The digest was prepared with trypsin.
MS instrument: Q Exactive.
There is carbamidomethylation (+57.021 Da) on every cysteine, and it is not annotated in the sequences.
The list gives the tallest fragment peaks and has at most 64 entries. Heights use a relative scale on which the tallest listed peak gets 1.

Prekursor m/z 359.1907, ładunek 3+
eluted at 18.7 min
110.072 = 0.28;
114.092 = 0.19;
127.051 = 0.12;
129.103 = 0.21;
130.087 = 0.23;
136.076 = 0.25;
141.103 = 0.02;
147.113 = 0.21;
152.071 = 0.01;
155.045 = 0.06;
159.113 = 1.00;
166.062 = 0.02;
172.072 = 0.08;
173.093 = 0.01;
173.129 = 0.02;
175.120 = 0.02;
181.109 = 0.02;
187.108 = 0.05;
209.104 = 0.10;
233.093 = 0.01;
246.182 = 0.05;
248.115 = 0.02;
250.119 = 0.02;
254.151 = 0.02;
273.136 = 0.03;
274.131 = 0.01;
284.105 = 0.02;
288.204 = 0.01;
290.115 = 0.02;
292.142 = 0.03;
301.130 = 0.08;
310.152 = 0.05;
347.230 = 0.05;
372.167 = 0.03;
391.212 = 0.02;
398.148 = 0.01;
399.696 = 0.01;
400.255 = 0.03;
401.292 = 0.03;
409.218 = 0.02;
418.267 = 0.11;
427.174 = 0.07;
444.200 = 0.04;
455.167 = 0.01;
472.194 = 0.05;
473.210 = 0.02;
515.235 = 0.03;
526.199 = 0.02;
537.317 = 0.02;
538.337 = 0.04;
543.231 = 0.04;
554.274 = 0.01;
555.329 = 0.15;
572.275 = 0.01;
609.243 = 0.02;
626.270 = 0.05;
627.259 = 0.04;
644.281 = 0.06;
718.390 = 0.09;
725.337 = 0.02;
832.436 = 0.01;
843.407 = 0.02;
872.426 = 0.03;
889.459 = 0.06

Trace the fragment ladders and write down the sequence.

For precursor m/z 359.1907 and charge 3+: neutral mass 1074.550 Da.

y series, read from the C-terminus, beginning at water plus a proton (19.018):
y1 147.113: +128.095 = K
y2 246.182: +99.069 = V
y3 347.230: +101.048 = T
y4 418.267: +71.037 = A
y5 555.329: +137.062 = H
y6 718.390: +163.061 = Y
y7 832.436: +114.046 = N
y8 889.459: +57.023 = G
Last y ion to MH+: 186.10 = tentatively W, or S + V, order unknown

That gives [186.10]GNYHATVK; these steps do not settle the rest.

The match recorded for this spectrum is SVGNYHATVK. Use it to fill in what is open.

Gap 186.10 -> SV (186.100)
Its calculated mass is 1074.546 Da, and the precursor gives 1074.550.

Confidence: 0.99
Peak annotations:
* 110.07 = immonium H
* 129.10 = y1-H2O
* 130.09 = y1-NH3
* 136.08 = immonium Y
* 147.11 = y1
* 159.11 = a2
* 172.07 = internal GN
* 173.09 = internal AT
* 181.11 = internal HA-CO
* 187.11 = b2
* 209.10 = internal HA
* 246.18 = y2
* 273.14 = internal YH-CO
* 292.14 = internal HAT-H2O
* 301.13 = internal YH
* 310.15 = internal HAT
* 347.23 = y3
* 372.17 = internal YHA
* 400.26 = y4-H2O
* 409.22 = internal HATV
* 418.27 = y4
* 472.19 = internal GNYH
* 537.32 = y5-H2O
* 555.33 = y5
* 718.39 = y6
* 832.44 = y7
* 872.43 = y8-NH3
* 889.46 = y8